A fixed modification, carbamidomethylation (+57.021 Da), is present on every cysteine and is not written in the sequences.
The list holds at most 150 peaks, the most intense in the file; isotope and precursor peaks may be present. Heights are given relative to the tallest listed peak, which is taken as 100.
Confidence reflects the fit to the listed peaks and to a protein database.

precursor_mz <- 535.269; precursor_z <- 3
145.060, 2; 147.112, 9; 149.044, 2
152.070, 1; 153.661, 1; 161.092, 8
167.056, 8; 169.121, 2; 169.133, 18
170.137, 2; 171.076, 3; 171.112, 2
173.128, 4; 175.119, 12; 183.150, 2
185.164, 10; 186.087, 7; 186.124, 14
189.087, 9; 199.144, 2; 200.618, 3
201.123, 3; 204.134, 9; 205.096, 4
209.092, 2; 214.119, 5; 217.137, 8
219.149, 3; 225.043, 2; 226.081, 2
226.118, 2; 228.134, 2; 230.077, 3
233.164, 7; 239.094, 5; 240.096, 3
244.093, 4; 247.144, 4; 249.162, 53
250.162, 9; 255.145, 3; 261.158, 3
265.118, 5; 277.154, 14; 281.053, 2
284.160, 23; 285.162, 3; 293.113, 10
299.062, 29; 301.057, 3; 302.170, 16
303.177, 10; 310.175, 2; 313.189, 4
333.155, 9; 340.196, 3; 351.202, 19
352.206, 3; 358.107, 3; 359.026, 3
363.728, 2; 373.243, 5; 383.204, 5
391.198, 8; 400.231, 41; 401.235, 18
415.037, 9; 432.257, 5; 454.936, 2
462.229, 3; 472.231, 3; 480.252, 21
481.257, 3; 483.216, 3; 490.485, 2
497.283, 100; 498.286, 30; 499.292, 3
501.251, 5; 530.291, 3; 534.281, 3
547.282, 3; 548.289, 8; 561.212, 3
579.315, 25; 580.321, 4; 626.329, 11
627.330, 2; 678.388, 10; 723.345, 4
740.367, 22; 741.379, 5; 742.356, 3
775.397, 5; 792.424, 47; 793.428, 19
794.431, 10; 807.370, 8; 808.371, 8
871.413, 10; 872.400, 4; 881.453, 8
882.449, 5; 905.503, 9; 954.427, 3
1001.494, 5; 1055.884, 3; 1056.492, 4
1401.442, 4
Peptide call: TSLVFGQMNEPPGAR, probability 99%
Molecular formula: C69H110N20O22S
Monoisotopic mass: 1602.7824 Da
Matched intensity: 40%
Bond coverage: 10 of 14
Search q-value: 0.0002
Neutral mass: 1602.785 Da
Fragment assignments:
y1	175.119
y3	303.177
y4	400.231
y4^2	200.618
y5	497.283
y6	626.329
y7	740.367
y8	871.413
y10	1056.492
b2	189.087
b3	302.170
y4-17	383.204
y5-17	480.252
y7-17	723.345
b2-18	171.076
b3-18	284.160
b5-18	530.291
a2	161.092
PGA internal	226.118
FGQ internal	333.155
b3-18 M+1	285.162
y4 M+1	401.235
y5-17 M+1	481.257
y5 M+1	498.286
y5 M+2	499.292
y6 M+1	627.330

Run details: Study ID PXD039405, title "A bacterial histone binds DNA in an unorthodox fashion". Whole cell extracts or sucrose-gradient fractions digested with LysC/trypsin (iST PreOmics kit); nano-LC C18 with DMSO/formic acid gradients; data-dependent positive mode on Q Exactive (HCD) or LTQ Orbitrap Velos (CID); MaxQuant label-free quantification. Experimental condition: organism: Bdellovibrio bacteriovorus; material: cells; extract: whole cell extract; method: Q Exactive, HCD, 120 min gradient. The enzyme used for digestion was trypsin. Precursors were fragmented using HCD.